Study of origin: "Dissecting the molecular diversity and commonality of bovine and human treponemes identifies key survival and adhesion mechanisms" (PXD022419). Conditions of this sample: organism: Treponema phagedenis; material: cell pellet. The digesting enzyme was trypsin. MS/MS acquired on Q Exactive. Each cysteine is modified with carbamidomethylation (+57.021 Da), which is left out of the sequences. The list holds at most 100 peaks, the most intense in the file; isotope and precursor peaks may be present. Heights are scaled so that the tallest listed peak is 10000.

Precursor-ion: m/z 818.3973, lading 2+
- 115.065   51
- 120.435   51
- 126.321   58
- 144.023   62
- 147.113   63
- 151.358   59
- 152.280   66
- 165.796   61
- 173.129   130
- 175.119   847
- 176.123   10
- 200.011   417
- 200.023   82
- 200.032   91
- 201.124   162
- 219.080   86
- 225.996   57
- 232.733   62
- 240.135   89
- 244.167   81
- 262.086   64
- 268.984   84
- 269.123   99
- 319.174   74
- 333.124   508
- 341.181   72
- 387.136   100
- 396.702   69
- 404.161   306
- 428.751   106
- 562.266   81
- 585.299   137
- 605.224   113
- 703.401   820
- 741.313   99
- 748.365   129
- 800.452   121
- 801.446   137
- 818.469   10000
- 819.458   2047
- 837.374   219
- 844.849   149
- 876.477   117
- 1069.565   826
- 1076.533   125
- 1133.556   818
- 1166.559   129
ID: ANM(ox)AVGGTGIVSGM(ox)NPK
Probability correct: 98%
Modifications: oxidation on M3 and oxidation on M14 | Chemical formula: C66H114N20O24S2 | Mass error: +2.7 ppm | Backbone bonds with an ion: 8 of 16 | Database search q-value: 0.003 | Measured neutral mass: 1634.780 Da
Explained peaks:
m/z 1069.57: y12-CH4SO
m/z 1133.56: y12
m/z 333.12: b3
m/z 404.16: b4
m/z 585.30: y6-CH4SO
m/z 748.37: y7
m/z 1076.53: y11
m/z 387.14: b4-NH3
m/z 269.12: b3-CH4SO
m/z 244.17: y2
m/z 562.27: y5
m/z 341.18: y3-NH3
m/z 147.11: y1